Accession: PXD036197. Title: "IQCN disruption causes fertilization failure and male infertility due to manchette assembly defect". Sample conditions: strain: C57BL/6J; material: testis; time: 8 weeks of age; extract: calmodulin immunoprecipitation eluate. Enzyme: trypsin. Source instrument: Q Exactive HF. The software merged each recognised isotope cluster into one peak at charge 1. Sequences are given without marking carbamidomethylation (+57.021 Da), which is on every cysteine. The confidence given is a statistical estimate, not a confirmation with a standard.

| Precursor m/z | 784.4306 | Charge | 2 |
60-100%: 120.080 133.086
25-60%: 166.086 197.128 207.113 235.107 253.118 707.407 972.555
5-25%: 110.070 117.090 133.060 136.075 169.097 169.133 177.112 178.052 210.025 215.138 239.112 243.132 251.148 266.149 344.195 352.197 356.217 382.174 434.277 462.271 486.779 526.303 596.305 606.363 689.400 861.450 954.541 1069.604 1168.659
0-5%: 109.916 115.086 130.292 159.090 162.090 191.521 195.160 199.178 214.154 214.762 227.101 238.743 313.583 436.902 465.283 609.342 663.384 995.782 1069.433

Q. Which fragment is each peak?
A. 110.07 imm. H, 120.08 imm. F, 166.09 y(1), 169.10 internal PA, 169.13 internal PV-CO, 197.13 internal PV, 215.14 a(2), 235.11 y(2)-H2O, 239.11 internal HT, 243.13 b(2), 251.15 internal LH, 253.12 y(2), 266.15 internal PPA, 344.20 internal PVF, 352.20 internal LHT, 356.22 b(3), 382.17 y(3)-H2O, 462.27 internal PPAPV, 465.28 internal ILHT, 486.78 b(9) 2+, 526.30 b(10)-H2O 2+, 596.31 y(5), 606.36 b(5), 609.34 internal PPAPVF, 689.40 b(6)-H2O, 707.41 b(6), 861.45 y(8), 954.54 b(9)-H2O, 972.56 b(9), 1069.60 b(10), 1168.66 b(11)

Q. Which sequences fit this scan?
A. ELILHTPPAPVFSF (99%)